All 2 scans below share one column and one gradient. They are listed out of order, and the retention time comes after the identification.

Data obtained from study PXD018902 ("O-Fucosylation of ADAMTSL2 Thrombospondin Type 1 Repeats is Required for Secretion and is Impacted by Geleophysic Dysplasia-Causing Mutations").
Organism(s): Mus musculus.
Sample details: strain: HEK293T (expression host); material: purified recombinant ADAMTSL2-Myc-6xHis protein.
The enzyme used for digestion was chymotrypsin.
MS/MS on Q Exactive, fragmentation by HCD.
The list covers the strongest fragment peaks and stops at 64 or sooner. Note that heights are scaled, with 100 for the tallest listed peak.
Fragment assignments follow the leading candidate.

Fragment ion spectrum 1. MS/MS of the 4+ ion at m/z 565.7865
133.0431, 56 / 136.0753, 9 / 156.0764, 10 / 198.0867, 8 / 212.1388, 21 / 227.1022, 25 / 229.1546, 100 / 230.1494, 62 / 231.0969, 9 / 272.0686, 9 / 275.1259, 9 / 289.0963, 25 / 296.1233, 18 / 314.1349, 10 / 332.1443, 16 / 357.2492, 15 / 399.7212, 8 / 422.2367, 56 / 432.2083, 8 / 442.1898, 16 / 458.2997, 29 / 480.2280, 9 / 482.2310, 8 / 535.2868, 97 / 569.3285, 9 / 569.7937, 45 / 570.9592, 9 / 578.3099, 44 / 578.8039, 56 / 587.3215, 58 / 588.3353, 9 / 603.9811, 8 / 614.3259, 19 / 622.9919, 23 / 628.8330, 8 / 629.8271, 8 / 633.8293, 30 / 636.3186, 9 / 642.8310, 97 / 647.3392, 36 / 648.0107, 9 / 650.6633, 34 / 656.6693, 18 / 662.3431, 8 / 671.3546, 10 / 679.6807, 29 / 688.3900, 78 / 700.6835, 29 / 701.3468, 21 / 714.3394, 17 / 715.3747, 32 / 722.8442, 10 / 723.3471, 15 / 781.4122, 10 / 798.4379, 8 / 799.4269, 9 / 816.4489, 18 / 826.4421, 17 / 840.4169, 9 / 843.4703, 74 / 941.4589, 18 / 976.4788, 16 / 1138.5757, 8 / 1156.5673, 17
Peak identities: y2 +PL at 229.1546, y3 +K at 357.2492, y4 +T at 458.2997, y6 +TE at 688.3900, y7 +Q at 816.4489, y8 +C[+57.0215] at 976.4788, b2 +KT at 230.1494, b4 +SD at 432.2083, b8 at 843.4703, b8^2 at 422.2367, b10^2 +PE at 535.2868, b11^2 +S at 578.8039, b12^2 +Q at 642.8310, b13^2 +C[+57.0215] at 722.8442, b13^3 at 482.2310, y5-H2O at 569.3285, y6-NH3 at 671.3546, y7-H2O at 798.4379, y7-NH3 at 799.4269, y7-H2O^2 at 399.7212, y8-NH3^2 at 480.2280, b2-H2O at 212.1388, b8-NH3 at 826.4421, b11-H2O at 1138.5757, b11-H2O^2 at 569.7937, b12-H2O^2 at 633.8293, b13-NH3^2 at 714.3394, internal PE at 227.1022, internal TE at 231.0969, internal QC[+57.0215] at 289.0963, internal PES-H2O at 296.1233, internal PES at 314.1349, internal TET at 332.1443, internal PESQ at 442.1898, C(cam) immonium at 133.0431, b13^2 iso1 at 723.3471
Likeliest peptide: KTSDGRVVPESQC[+57.0215]QTETKPL, near certain, 99%
Recorded at 14.0 min

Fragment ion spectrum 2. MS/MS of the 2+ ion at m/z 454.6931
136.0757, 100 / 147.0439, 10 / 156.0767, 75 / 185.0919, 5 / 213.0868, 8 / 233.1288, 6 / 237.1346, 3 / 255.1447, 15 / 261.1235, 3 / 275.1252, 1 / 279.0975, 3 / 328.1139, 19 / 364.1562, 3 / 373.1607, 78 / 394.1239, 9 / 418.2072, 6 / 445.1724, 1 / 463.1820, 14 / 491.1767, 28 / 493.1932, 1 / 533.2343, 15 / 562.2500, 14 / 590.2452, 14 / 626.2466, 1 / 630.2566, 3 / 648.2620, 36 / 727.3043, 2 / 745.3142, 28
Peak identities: y1 +H at 156.0767, y2 +V at 255.1447, y3 +Y at 418.2072, y4 +D at 533.2343, y5 +D at 648.2620, y6 +P at 745.3142, y6^2 at 373.1607, b2 +YP at 261.1235, b4 +DD at 491.1767, y2-H2O at 237.1346, y5-H2O at 630.2566, y6-H2O at 727.3043, y6-H2O^2 at 364.1562, a2 at 233.1288, a4 at 463.1820, internal PD-CO at 185.0919, internal PD at 213.0868, internal DY at 279.0975, internal PDD at 328.1139, internal DDY at 394.1239, internal DDYV at 493.1932, internal PDDYV at 590.2452, Y immonium at 136.0757
Likeliest peptide: YPDDYVH, near certain, 99%
Recorded at 15.6 min